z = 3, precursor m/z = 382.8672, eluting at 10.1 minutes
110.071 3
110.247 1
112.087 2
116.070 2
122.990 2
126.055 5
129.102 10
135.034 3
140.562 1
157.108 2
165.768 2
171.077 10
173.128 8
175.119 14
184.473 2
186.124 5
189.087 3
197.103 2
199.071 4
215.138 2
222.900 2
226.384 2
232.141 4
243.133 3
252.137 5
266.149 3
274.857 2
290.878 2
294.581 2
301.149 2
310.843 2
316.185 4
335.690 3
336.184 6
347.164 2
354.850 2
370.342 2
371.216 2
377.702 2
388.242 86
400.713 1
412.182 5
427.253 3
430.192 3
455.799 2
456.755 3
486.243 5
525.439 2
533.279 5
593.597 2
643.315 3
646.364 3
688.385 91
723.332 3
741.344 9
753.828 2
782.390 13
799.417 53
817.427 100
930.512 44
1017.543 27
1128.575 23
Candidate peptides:
* ESIEGKDGRR, 0.99
Modified residues: none; Chemical formula: C45H79N17O18; Precursor error: +0.8 ppm; Share of listed intensity explained: 77%; Bond coverage: 8 of 9; Source protein: Lysine-specific demethylase 3B (KDM3B, Q7LBC6); Residues: 277-286; Species: Homo sapiens; Measured neutral mass: 1145.580 Da
Explained peaks: 175.119 -> y1+, 388.242 -> y3+, 252.137 -> y4++, 316.185 -> y5++, 688.385 -> y6+, 817.427 -> y7+, 930.512 -> y8+, 310.843 -> y8+++, 1017.543 -> y9+, 157.108 -> y1-H2O+, 371.216 -> y3-NH3+, 486.243 -> y4-NH3+, 243.133 -> y4-H2O++, 335.690 -> y6-H2O++, 336.184 -> y6-NH3++, 799.417 -> y7-H2O+, 456.755 -> y8-H2O++, 199.071 -> b2-H2O+, 741.344 -> b7-H2O+, 189.087 -> a2+, 186.124 -> int. GK, 301.149 -> int. GKD, 430.192 -> int. EGKD, 112.087 -> immonium R-NH3

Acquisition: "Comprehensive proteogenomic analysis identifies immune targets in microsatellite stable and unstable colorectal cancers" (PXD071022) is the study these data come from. The analysed material came from Homo sapiens. Sample details: material: primary tumor tissue (colon); clinical group: colorectal adenocarcinoma; extract: HLA class I peptides (W6/32 immunoprecipitation). No protease step here; the peptides were measured undigested. Instrument = Orbitrap Ascend.